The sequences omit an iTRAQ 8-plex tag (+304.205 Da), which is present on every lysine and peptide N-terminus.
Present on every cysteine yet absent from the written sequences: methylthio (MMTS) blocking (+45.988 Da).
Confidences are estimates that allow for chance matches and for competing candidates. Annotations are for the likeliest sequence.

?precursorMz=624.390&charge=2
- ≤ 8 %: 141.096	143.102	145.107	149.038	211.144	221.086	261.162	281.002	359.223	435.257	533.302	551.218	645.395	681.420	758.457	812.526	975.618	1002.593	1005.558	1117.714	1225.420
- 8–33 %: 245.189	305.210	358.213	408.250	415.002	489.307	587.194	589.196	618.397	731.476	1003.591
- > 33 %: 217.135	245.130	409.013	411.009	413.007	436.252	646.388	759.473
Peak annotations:
- cleaved tag, 305.21
- IPF internal, 358.21
- b1, 436.25
- y4, 489.31
- b2, 533.30
- a3, 618.40
- b3, 646.39
- a4, 731.48
- b4, 759.47
- y7, 812.53
- b6, 1003.59
Hits: {"MPIIPFLL": 0.99}
Formula: C55[13C]7H102N11[15N]O12S
Theoretical neutral mass: 1246.7666 Da
Share of listed intensity explained: 39%
Bonds covered: 5 of 7
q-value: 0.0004
Protein match: Very-long-chain enoyl-CoA reductase (TECR, Q9NZ01)
Protein positions: 301-308
Taxon: Homo sapiens
Measured neutral mass: 1246.765 Da
Stretches of unproven order: P5-F6

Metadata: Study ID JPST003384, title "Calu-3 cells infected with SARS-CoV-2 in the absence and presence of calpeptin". The sample was prepared from Homo sapiens. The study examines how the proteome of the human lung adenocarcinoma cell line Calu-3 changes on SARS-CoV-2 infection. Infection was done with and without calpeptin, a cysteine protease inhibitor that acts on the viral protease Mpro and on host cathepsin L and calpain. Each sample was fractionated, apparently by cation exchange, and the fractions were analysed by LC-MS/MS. Recorded for this sample: strain: Calu-3; material: cells. Digestion: trypsin. Data were collected on TripleTOF 5600.